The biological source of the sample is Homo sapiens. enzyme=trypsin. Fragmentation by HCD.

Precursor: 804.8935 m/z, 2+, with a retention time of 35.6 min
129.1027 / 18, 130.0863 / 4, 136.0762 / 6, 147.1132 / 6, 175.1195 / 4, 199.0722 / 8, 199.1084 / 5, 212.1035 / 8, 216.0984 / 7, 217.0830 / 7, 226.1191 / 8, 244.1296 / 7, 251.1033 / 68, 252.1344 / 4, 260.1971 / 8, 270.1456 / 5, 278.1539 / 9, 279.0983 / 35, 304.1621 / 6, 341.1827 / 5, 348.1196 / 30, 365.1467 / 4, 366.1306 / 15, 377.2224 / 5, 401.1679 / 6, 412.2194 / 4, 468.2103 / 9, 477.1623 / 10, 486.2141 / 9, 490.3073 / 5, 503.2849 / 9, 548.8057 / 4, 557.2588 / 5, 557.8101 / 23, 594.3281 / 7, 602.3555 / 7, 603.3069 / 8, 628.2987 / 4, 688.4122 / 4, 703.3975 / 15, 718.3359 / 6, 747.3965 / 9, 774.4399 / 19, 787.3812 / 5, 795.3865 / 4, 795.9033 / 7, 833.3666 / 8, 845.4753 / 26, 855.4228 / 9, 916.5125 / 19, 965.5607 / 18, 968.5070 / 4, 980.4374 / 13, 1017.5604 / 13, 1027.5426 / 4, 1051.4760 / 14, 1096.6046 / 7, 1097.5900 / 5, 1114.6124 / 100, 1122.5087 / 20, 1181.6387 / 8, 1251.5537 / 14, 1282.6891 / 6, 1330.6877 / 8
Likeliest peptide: DYSQ[Deamidated]PTAAATVQDIK (secure)
Modifications: deamidation on Q4; Chemical formula: C69H109N17O27; Calculated mass: 1607.7679 Da; Mass error: +2.8 ppm; Bonds covered: 12 of 14; Taxon: Homo sapiens; Measured neutral mass: 1607.772 Da; Residues the ladder does not order: D1-Y2, Q12-D13
Matched peaks:
129.1027 → y1-H2O
130.0863 → y1-NH3
136.0762 → imm(Y)
147.1132 → y1
199.0722 → internal-SQ[Deamidated]-H2O
199.1084 → internal-PT
217.0830 → internal-SQ[Deamidated]
226.1191 → internal-TAA-H2O
244.1296 → internal-TAA
251.1033 → a2
252.1344 → internal-PTA-H2O
260.1971 → y2
270.1456 → internal-PTA
279.0983 → b2
341.1827 → internal-PTAA
348.1196 → b3-H2O
366.1306 → b3
412.2194 → internal-PTAAA
477.1623 → b4-H2O
503.2849 → y4
548.8057 → y11-H2O^2
557.8101 → y11^2
602.3555 → y5
703.3975 → y6
774.4399 → y7
845.4753 → y8
916.5125 → y9
1017.5604 → y10
1096.6046 → y11-H2O
1097.5900 → y11-NH3
1114.6124 → y11
1330.6877 → y13